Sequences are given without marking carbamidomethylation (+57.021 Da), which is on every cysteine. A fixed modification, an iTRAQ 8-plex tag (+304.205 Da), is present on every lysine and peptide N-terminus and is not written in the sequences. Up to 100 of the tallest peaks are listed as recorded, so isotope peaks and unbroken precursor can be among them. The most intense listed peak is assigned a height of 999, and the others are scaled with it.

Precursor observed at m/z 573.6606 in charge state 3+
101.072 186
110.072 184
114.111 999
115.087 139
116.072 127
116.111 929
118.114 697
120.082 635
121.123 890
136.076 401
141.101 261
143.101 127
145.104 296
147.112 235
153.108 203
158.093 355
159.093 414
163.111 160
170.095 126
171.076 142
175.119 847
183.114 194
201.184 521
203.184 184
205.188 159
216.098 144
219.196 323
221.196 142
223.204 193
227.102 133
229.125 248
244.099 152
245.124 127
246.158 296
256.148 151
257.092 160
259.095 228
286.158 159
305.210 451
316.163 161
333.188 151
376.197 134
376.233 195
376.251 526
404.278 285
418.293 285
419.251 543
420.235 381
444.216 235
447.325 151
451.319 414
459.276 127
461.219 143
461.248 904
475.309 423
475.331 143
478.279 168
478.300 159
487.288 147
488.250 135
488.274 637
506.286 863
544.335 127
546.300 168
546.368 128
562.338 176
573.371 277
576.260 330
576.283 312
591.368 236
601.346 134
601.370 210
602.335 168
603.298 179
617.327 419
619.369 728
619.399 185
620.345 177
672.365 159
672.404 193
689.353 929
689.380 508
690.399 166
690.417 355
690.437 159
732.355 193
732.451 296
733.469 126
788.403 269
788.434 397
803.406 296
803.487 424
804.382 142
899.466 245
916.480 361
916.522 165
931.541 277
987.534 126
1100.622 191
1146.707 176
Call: NSILAQVLDQSAR
Confidence in the match: 99%
Alternatives: none
Theoretical neutral mass: 1717.9630 Da
Matched intensity: 49%
Cleavages seen: 12 of 12
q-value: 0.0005
Taxon: Felis catus
Measured neutral mass: 1717.960 Da
Stretches of unproven order: none
Peak labels:
m/z 101.07: Imm-Q
m/z 114.11: reporter
m/z 116.11: reporter
m/z 118.11: reporter
m/z 121.12: reporter
m/z 158.09: y1-NH3
m/z 175.12: y1
m/z 229.13: y2-NH3
m/z 246.16: y2
m/z 305.21: whole tag
m/z 316.16: y3-NH3
m/z 333.19: y3
m/z 419.25: b1
m/z 444.22: y4-NH3
m/z 461.25: y4
m/z 478.30: a2
m/z 488.27: b2-H2O
m/z 506.29: b2
m/z 576.28: y5
m/z 591.37: a3
m/z 601.37: b3-H2O
m/z 602.34: b3-NH3
m/z 619.37: b3
m/z 689.35: y6
m/z 732.45: b4
m/z 788.43: y7
m/z 803.49: b5
m/z 899.47: y8-NH3
m/z 916.48: y8
m/z 931.54: b6
m/z 987.53: y9
m/z 1100.62: y10

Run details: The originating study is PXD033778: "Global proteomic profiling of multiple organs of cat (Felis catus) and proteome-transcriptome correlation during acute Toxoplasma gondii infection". Taxon: Felis catus. Sample conditions: time: 7 days post-infection. The enzyme used for digestion was trypsin. Which instrument? TripleTOF 5600.